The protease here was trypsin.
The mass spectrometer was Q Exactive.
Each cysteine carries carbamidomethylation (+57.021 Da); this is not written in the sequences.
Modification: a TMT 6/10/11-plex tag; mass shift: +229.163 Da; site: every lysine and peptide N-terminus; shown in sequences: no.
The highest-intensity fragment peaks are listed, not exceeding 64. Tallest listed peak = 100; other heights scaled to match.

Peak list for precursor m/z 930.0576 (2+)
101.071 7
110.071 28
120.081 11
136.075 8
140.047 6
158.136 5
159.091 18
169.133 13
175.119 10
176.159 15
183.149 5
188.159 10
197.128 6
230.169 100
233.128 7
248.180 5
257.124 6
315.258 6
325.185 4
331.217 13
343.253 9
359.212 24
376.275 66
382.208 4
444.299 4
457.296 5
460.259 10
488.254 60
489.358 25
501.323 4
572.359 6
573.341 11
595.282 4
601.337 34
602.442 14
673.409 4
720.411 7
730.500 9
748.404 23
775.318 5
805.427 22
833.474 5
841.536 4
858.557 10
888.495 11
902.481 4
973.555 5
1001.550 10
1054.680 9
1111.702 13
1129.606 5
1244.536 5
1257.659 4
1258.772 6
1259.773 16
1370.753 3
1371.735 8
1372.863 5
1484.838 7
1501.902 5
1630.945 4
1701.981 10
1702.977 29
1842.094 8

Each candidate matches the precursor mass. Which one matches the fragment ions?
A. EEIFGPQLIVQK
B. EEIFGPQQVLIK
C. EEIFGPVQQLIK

The answer is EEIFGPVQQLIK, option C. Matched b and y fragment ions: 10 for A, 14 for B and 18 for C.

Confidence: 0.99
Fragment annotation:
* 230.169 = tag ion
* 376.275 = y1
* 488.254 = b2
* 601.337 = b3
* 489.358 = y2
* 359.212 = b1
* 748.404 = b4
* 805.427 = b5
* 602.442 = y3
* 1111.702 = y8
* 331.217 = a1
* 169.133 = int PV-CO
* 120.081 = immonium F
* 573.341 = a3
* 460.259 = a2
* 1001.550 = b7
* 858.557 = y5
* 730.500 = y4
* 1054.680 = y7
* 720.411 = a4
* 101.071 = immonium Q
* 1258.772 = y9
* 197.128 = int PV
* 257.124 = int QQ
* 1129.606 = b8
* 973.555 = a7
* 902.481 = b6
* 1257.659 = b9
* 325.185 = int PVQ
* 382.208 = int GPVQ
* 841.536 = y5-NH3
* 1370.753 = b10